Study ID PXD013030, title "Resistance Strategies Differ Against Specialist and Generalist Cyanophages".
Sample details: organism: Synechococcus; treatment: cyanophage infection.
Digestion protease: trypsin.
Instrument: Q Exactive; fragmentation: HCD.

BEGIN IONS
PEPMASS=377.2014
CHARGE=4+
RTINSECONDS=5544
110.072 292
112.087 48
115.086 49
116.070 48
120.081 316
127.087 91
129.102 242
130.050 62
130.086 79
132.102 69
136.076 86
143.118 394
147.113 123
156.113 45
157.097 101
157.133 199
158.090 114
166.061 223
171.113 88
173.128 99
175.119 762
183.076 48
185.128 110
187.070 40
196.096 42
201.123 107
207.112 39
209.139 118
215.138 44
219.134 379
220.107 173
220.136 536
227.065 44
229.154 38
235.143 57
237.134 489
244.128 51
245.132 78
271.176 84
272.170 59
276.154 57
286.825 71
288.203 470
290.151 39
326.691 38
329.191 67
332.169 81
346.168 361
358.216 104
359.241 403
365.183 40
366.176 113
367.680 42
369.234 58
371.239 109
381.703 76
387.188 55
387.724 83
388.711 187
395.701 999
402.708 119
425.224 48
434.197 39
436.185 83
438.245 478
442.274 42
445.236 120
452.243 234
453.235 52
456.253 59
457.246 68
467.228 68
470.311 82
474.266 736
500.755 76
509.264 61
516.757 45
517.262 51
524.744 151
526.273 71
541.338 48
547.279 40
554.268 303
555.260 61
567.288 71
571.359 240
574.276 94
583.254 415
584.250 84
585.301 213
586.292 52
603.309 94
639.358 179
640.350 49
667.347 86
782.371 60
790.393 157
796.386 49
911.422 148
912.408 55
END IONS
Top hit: VHEGRPNIEDAIR
Probability correct: 99%
Mods: none
Theoretical neutral mass: 1504.7746 Da
Explained intensity: 38%
Neutral mass: 1504.776 Da
Residues whose order the peaks leave open: V1-H2, G4-R5, P6-N7
Ions assigned: 175.119 -> y1; 288.203 -> y2; 359.241 -> y3; 474.266 -> y4; 603.309 -> y5; 237.134 -> b2; 366.176 -> b3; 290.151 -> b5^2+; 790.393 -> b7; 395.701 -> b7^2+; 452.243 -> b8^2+; 574.276 -> b10^2+; 158.090 -> y1-NH3; 271.176 -> y2-NH3; 456.253 -> y4-H2O; 585.301 -> y5-H2O; 387.188 -> b7-NH3^2+; 209.139 -> a2; 425.224 -> internal-GRPN; 110.072 -> imm H; 112.087 -> imm R-NH3